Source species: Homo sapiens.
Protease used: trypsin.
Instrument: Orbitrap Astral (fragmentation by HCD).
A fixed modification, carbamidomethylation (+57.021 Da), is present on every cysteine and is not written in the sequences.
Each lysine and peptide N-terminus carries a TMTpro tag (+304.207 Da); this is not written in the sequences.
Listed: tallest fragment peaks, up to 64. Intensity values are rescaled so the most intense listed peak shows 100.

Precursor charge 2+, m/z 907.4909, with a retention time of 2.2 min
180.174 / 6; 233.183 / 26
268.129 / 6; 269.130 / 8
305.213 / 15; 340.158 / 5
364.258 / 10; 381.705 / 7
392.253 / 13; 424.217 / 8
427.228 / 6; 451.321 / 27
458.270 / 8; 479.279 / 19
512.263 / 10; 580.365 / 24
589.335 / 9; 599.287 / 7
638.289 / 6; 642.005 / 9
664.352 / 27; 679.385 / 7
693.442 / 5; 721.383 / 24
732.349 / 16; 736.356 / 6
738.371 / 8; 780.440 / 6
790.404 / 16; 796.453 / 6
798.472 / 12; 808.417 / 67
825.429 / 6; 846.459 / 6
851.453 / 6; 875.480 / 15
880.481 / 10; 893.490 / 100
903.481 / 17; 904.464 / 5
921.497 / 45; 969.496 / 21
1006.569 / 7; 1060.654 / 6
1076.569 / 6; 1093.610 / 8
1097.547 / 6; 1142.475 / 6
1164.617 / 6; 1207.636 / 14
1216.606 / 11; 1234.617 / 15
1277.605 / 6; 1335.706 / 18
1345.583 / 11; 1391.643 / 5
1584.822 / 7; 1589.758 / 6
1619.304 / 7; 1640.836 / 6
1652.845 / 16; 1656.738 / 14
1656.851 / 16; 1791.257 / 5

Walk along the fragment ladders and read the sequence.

The neutral mass calculated from the precursor m/z 907.4909 and charge 2+ is 1812.967 Da.

The y series goes from the C-terminus, and its starting value is water plus a proton (19.018):
y1 451.321: +432.303 = K(+304.21)
y2 580.365: +129.044 = E
y(n) 893.490: +313.125 = residues left unassigned
y(n) 1006.569: +113.079 = L/I
y(n) 1093.610: +87.041 = S
y(n) 1207.636: +114.026 = possibly N, or G + G
y(n) 1335.706: +128.070 = Q
The gap from the last y ion to the whole peptide (MH+) is 478.27, which corresponds to possibly S + S, after taking off the terminal +304.21

The b series goes from the N-terminus, and its starting value is a proton (1.007):
b1 392.253: +391.246 = S with the terminal +304.21
b2 479.279: +87.026 = S
b4 664.352: +185.073 = a gap that may be A + N, or G + Q (this step gives no order)
b5 721.383: +57.031 = G
b6 808.417: +87.034 = S
b7 921.497: +113.080 = L/I
b(n) 1234.617: +313.120 = residues left unassigned
Difference between MH+ less water and the last b ion: 561.35 = a gap that may be E + K(+304.21) (this step gives no order)

Joining the ladders at b 664.352 and y 1207.636: 57.01 = G

Putting the steps together: SSQGGSL<313.120>EK. This is not a full sequence. L = Leu or Ile.

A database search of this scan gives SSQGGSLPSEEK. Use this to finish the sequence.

- PSE: calculated 313.127, observed 313.120
Peptide mass: 1812.971 Da (calculated).

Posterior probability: 99%
Marked peaks: 305.213 [whole tag]; 364.258 [a1]; 392.253 [b1]; 451.321 [y1]; 479.279 [b2]; 580.365 [y2]; 589.335 [b3-H2O]; 664.352 [b4]; 721.383 [b5]; 790.404 [b6-H2O]; 808.417 [b6]; 875.480 [y5-H2O]; 893.490 [y5]; 903.481 [b7-H2O]; 904.464 [b7-NH3]; 921.497 [b7]; 1006.569 [y6]; 1076.569 [y7-NH3]; 1093.610 [y7]; 1207.636 [y9]; 1216.606 [b10-H2O]; 1234.617 [b10]; 1335.706 [y10]